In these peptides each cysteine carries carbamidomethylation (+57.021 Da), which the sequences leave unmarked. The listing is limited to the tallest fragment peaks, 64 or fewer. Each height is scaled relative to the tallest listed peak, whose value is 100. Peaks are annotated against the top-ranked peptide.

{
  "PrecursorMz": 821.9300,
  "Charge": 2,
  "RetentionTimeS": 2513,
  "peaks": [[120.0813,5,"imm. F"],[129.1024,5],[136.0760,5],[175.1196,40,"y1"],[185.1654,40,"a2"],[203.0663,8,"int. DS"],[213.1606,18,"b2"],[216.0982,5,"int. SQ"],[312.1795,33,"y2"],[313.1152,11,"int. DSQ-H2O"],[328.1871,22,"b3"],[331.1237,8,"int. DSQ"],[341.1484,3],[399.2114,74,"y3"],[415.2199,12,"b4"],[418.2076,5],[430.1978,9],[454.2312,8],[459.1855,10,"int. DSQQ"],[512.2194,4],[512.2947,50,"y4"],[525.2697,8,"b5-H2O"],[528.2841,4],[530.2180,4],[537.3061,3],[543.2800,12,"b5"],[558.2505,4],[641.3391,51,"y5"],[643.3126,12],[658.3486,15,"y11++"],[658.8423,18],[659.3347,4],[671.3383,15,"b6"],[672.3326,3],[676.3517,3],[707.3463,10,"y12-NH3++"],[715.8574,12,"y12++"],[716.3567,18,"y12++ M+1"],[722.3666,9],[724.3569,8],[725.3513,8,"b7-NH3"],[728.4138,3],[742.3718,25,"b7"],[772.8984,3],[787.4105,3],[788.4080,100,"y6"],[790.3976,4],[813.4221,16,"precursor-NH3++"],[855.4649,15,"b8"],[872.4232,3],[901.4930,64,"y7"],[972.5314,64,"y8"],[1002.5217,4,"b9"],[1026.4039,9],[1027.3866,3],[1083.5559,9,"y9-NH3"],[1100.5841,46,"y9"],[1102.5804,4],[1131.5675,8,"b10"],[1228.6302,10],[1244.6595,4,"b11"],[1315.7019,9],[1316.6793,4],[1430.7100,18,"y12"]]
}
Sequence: VIDSQQALFELSHR 99%
Molecular formula: C72H115N21O23
Calculated mass: 1641.8475 Da
Precursor mass error: -1.2 ppm
Source protein: Rap guanine nucleotide exchange factor 5 (RAPGEF5, Q92565)
Species: Homo sapiens
Residues whose order the peaks leave open: V1-I2

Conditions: Species sampled: Homo sapiens. Fragmentation was carried out by HCD.